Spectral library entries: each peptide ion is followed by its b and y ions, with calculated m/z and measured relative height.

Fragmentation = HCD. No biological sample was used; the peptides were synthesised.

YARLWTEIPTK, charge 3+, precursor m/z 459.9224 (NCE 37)
147.113 290 y(1)
173.110 30 y(3)^2
196.108 20 b(3)^2
235.108 30 b(2)
248.160 370 y(2)
345.213 999 y(3)
345.690 20 b(5)^2
391.209 230 b(3)
396.214 10 b(6)^2
458.297 140 y(4)
504.293 80 b(4)
572.330 10 y(9)^2
587.340 40 y(5)
607.848 50 y(10)^2
688.388 60 y(6)
690.372 90 b(5)
791.420 60 b(6)
920.462 170 b(7)

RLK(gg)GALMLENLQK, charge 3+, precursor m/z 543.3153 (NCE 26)
147.113 90 y(1)
256.669 20 b(3)^2
270.192 20 b(2)
275.171 40 y(2)
320.698 80 b(5)^2
372.716 130 y(6)^2
377.240 240 b(6)^2
388.255 40 y(3)
438.236 160 y(7)^2
442.760 300 b(7)^2
494.778 50 y(8)^2
499.302 120 b(8)^2
502.298 160 y(4)
512.330 60 b(3)
563.824 40 b(9)^2
569.352 40 b(4)
620.845 50 b(10)^2
631.341 589 y(5)
640.389 310 b(5)
677.387 70 b(11)^2
741.417 60 b(12)^2
744.425 999 y(6)
753.473 509 b(6)
875.466 579 y(7)
884.513 280 b(7)
988.550 90 y(8)
997.598 20 b(8)
1116.608 10 y(10)
1126.640 10 b(9)

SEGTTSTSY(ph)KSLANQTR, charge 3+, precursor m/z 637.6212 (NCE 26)
217.082 270 b(2)
274.103 50 b(3)
276.167 10 y(2)
375.151 50 b(4)
404.225 20 y(3)
476.199 10 b(5)
518.268 50 y(4)
580.777 20 y(9)^2
589.305 130 y(5)
605.237 20 b(11)^2
624.293 80 y(10)^2
674.816 140 y(11)^2
702.389 20 y(6)
718.332 270 y(12)^2
768.856 350 y(13)^2
789.421 30 y(7)
819.380 120 y(14)^2
847.891 999 y(15)^2
912.412 20 y(16)^2

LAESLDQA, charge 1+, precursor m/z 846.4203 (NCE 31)
185.128 999 b(2)
218.114 430 y(2)
314.171 629 b(3)
333.140 310 y(3)
401.203 879 b(4)
446.225 170 y(4)
514.287 230 b(5)
533.257 230 y(5)
629.314 400 b(6)
757.373 170 b(7)

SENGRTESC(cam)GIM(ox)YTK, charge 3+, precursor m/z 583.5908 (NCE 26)
147.113 40 y(1)
217.082 280 b(2)
248.160 30 y(2)
387.672 30 b(7)^2
411.224 30 y(3)
431.188 20 b(8)^2
444.701 30 y(7)^2
488.217 30 y(8)^2
558.259 90 y(4)
645.295 30 b(6)
671.343 30 y(5)
681.313 20 y(11)^2
709.824 170 y(12)^2
728.365 140 y(6)
766.845 999 y(13)^2
774.338 40 b(7)
831.367 60 y(14)^2
861.370 40 b(8)
888.395 50 y(7)
975.427 50 y(8)
1021.400 20 b(9)

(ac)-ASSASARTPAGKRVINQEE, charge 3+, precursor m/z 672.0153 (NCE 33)
148.060 709 y(1)
201.087 380 b(2)
277.103 110 y(2)
288.119 240 b(3)
359.156 60 b(4)
519.205 40 y(4)
642.344 210 b(13)^2
691.879 200 b(14)^2
748.421 340 b(15)^2
749.410 290 y(13)^2
774.374 90 b(8)
784.929 190 y(14)^2
805.442 739 b(16)^2
828.445 669 y(15)^2
863.963 619 y(16)^2
869.471 999 b(17)^2
907.479 549 y(17)^2
933.993 599 b(18)^2
942.464 220 b(10)
950.995 420 y(18)^2
1072.575 50 y(9)
1240.664 50 y(11)

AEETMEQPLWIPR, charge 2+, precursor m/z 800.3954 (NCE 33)
175.119 120 y(1)
201.087 360 b(2)
272.172 619 y(2)
330.130 100 b(3)
385.256 430 y(3)
431.177 100 b(4)
562.218 40 b(5)
571.335 160 y(4)
684.419 50 y(5)
691.260 40 b(6)
781.472 999 y(6)
819.319 30 b(7)
909.531 360 y(7)
1029.456 10 b(9)
1038.573 460 y(8)
1169.614 240 y(9)
1215.535 10 b(10)
1270.661 180 y(10)
1399.704 80 y(11)